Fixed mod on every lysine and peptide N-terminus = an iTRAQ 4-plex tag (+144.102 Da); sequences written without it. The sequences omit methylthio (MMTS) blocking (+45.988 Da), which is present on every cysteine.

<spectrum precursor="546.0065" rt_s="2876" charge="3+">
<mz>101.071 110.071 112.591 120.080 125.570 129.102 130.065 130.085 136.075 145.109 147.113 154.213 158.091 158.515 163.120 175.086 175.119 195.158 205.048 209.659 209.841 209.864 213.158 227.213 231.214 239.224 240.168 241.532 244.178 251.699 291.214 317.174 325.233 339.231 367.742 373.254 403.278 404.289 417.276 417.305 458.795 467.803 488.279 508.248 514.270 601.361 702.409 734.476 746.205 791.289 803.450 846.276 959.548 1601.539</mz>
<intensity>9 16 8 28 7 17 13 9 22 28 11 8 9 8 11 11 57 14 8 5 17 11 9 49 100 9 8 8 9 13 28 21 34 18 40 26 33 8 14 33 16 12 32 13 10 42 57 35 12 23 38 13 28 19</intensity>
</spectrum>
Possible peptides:
1. KLFGVTTLDVVR - confident
Bonds covered: 9 of 11
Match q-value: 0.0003
Residues whose order the peaks leave open: L2-F3
Marked peaks:
- 120.08: imm F
- 145.11: cleaved tag
- 158.09: y1-NH3
- 175.12: y1
- 339.23: b3^2+
- 367.74: b4^2+
- 373.25: y3
- 417.28: b5^2+
- 417.31: b1
- 458.80: b6-H2O^2+
- 467.80: b6^2+
- 488.28: y4
- 601.36: y5
- 702.41: y6
- 734.48: b4
- 803.45: y7
- 959.55: y9

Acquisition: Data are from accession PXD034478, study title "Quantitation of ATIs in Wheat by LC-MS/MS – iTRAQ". Species in the dataset: Triticum aestivum and Triticum turgidum subsp. durum. Amylase/trypsin inhibitors (ATIs) were silenced in common wheat (Bobwhite, by RNAi) and durum wheat (Svevo, by CRISPR-Cas9 editing), and controls and silenced lines were compared by several LC-MS/MS quantitation approaches. In this iTRAQ dataset each durum or common wheat repetition combined the control cultivar (two channels) and one silenced line (two channels) in a 4-plex, fractionated into 12 high-pH fractions. Conditions of this sample: material: wholemeal flour (grain); extract: total extractable protein (50% 1-propanol, Tris-HCl, DTT), tryptic peptides; itraq mix: control cultivar (114, 116) and ATI-silenced line (115, 117). Protease used: trypsin. The mass spectrometer used for acquisition was Q Exactive HF.